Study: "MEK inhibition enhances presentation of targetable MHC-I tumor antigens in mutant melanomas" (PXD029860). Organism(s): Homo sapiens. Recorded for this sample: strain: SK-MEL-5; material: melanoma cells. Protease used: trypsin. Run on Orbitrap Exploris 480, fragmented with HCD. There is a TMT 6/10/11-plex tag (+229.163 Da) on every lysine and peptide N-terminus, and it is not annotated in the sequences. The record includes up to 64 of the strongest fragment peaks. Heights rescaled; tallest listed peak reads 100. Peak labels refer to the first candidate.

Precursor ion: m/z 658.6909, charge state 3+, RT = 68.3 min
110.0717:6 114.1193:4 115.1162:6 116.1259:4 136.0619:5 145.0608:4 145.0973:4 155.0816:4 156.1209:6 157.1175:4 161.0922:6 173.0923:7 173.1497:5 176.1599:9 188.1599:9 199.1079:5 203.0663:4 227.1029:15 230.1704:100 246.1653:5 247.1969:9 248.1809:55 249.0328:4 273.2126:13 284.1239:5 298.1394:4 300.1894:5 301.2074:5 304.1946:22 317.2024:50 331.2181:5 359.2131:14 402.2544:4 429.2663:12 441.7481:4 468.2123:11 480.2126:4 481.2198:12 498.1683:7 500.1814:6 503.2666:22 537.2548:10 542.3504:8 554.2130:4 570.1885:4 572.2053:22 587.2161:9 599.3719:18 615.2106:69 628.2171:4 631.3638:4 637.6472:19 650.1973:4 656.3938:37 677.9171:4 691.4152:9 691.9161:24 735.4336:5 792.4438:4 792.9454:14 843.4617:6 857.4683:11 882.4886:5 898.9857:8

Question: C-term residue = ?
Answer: Alanine (A).

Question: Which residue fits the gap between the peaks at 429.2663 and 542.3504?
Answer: The difference is 113.0841, which corresponds to leucine or isoleucine (L/I), residue mass 113.0841.

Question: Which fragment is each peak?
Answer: [(161.0922, "y2"), (301.2074, "b1"), (429.2663, "b2"), (542.3504, "b3"), (599.3719, "b4"), (656.3938, "b5"), (882.4886, "b7"), (691.4152, "b10²⁺"), (792.4438, "b12²⁺"), (735.4336, "b6-H2O"), (273.2126, "a1"), (230.1704, "tag ion")]

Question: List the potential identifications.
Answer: AQLGGPEAAKSDETAA
Match probability: 99%